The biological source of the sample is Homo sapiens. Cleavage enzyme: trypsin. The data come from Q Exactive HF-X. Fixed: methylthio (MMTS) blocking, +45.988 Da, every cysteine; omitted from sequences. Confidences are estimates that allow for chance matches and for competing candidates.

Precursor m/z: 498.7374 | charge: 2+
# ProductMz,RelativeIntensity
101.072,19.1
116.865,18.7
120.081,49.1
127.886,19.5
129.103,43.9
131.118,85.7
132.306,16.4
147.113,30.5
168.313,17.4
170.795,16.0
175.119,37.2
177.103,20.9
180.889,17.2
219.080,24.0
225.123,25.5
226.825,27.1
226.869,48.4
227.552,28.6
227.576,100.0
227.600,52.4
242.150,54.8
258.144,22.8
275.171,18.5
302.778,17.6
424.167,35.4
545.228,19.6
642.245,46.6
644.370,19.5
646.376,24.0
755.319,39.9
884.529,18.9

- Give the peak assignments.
  Q immonium at 101.072; y1-H2O at 129.103; y1 at 147.113; b2-NH3 at 225.123; b2 at 242.150; y2-NH3 at 258.144; y2 at 275.171; y3 at 424.167; y5 at 642.245; y6 at 755.319

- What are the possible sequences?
  LQISMCQK (confidence 99%)

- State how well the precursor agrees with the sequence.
  The m/z should be 498.7374 in theory, so the error is 0.0 ppm.

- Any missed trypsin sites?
  It has none.

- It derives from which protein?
  Peptidyl-prolyl cis-trans isomerase FKBP5 (FKBP5, Q13451), residues 389 to 396.